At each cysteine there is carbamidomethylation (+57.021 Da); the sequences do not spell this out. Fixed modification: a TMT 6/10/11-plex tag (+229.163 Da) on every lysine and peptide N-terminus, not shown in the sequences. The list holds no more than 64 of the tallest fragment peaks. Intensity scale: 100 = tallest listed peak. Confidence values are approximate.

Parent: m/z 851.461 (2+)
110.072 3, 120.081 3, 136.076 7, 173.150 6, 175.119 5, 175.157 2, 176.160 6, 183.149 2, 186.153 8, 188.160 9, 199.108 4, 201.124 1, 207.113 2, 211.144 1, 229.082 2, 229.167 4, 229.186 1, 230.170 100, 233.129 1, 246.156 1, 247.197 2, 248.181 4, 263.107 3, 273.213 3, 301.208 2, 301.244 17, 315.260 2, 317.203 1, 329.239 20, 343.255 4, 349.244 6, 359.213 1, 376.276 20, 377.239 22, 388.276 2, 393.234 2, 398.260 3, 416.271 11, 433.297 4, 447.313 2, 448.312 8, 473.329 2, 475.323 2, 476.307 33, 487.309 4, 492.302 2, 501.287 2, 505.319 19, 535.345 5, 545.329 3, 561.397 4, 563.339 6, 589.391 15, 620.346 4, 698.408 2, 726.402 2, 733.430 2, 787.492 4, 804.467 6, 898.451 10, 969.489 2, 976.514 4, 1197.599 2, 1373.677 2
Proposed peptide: VSFYGDALDEK
Confidence in the match: confident, 99%
Mods: only the fixed ones | Formula: C72[13C]8H122N14[15N]2O24 | Calculated monoisotopic mass: 1700.9027 Da | Bonds covered: 9 of 10 | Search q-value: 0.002
Matched peaks: y1 376.28 | y2 505.32 | y3 620.35 | y4 733.43 | y5 804.47 | y7 976.51 | y10 1373.68 | b1 329.24 | b2 416.27 | b3 563.34 | b4 726.40 | b6 898.45 | b7 969.49 | b9 1197.60 | y2-H2O 487.31 | b2-H2O 398.26 | b3-H2O 545.33 | a1 301.24 | a2 388.28 | a3 535.35 | a4 698.41 | immonium F 120.08 | immonium Y 136.08 | cleaved tag 230.17

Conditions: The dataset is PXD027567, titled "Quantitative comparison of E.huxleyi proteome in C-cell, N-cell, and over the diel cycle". Sampled organism(s): Emiliania huxleyi. Enzyme: trypsin. Mass spectrometer: Q Exactive HF. Fragmentation method: HCD.